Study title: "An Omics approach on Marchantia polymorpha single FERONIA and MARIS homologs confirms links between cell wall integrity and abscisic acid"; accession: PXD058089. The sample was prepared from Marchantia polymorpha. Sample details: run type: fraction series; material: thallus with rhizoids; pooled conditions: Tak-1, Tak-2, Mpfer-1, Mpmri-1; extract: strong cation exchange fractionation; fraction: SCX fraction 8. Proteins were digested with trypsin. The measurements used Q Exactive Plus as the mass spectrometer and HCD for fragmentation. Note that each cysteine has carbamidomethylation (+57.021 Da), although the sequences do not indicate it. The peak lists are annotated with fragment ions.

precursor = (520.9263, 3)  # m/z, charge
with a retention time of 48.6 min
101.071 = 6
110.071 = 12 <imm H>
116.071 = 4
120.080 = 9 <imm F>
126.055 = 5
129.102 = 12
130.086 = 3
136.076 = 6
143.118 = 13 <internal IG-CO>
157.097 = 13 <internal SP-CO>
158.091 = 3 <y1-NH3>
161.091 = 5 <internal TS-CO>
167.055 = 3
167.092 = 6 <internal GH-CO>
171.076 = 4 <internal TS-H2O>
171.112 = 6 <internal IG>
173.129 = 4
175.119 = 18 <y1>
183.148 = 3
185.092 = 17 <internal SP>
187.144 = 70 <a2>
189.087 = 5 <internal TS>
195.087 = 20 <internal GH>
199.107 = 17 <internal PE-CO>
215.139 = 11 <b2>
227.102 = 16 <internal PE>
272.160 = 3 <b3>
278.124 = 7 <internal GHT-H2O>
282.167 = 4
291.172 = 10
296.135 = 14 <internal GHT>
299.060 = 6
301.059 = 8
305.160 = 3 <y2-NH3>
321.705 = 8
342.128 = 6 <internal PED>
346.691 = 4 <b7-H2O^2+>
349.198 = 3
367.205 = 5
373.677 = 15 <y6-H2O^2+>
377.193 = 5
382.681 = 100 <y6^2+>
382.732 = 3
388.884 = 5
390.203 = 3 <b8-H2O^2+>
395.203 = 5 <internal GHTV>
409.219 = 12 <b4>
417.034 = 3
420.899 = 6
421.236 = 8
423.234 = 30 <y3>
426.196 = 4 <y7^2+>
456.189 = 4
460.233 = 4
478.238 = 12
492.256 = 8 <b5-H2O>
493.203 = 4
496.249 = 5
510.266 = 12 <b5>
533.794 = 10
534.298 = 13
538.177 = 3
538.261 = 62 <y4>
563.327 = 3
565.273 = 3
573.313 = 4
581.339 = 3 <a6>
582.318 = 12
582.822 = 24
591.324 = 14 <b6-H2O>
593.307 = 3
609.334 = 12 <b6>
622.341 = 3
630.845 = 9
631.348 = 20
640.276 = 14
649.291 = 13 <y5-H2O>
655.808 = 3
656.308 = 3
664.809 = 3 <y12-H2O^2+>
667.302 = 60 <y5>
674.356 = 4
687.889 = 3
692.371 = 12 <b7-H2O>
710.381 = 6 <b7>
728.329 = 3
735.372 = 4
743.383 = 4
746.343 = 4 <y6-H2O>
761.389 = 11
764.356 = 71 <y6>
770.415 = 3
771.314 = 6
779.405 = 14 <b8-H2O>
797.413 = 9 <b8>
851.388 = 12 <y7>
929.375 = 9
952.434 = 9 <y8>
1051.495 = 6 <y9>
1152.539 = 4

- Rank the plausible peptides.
  1) TIGHTVTSPEDTFR 99%